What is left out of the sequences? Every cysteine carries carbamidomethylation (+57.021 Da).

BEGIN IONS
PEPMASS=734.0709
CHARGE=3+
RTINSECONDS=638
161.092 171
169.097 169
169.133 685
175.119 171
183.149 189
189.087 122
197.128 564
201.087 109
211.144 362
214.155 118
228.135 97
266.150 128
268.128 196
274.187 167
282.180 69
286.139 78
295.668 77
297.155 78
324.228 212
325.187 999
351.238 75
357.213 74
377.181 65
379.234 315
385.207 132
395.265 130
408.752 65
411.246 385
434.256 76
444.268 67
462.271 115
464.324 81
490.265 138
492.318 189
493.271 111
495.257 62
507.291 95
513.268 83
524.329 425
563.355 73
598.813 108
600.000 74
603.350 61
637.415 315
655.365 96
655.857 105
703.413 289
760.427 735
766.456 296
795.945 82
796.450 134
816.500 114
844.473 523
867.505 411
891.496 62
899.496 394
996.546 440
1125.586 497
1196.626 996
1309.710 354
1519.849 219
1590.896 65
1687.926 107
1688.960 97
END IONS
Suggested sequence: TSPVQPAPLIAEETEIIHVR 99%
Calculated monoisotopic mass: 2199.1899 Da | Bonds covered: 17 of 19 | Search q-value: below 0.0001 | Source protein: Vitellogenin B (A0A4Y5R7W2) | Location: 598-617 | Order not fixed by the main ion series: T1-S2, P8-L9
What each peak is: 161.092 -> a2; 169.097 -> internal PA; 169.133 -> internal PV-CO; 175.119 -> y1; 183.149 -> internal PL-CO; 189.087 -> b2; 197.128 -> internal PV; 201.087 -> internal AE; 211.144 -> internal PL; 228.135 -> internal VQ; 266.150 -> internal PAP; 268.128 -> b3-H2O; 274.187 -> y2; 282.180 -> internal APL; 286.139 -> b3; 297.155 -> internal QPA; 324.228 -> internal PLI; 325.187 -> internal PVQ; 357.213 -> a4; 379.234 -> internal PAPL; 385.207 -> b4; 395.265 -> internal APLI; 411.246 -> y3; 434.256 -> y7^2; 490.265 -> y8-NH3^2; 492.318 -> internal PAPLI; 495.257 -> b5-H2O; 513.268 -> b5; 524.329 -> y4; 563.355 -> internal PAPLIA; 598.813 -> y10^2; 637.415 -> y5; 655.365 -> y11^2; 760.427 -> y13^2; 766.456 -> y6; 795.945 -> y14^2; 796.450 -> y14^2 iso1; 844.473 -> y15^2; 867.505 -> y7; 891.496 -> b9; 899.496 -> y16-H2O^2; 996.546 -> y8; 1125.586 -> y9; 1196.626 -> y10; 1309.710 -> y11; 1519.849 -> y13; 1590.896 -> y14; 1687.926 -> y15

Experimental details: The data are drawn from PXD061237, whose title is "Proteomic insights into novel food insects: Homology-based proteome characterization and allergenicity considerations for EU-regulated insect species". The sample: material: dried whole insect powder. Proteolysis: trypsin. What were the spectra measured on? Q Exactive HF.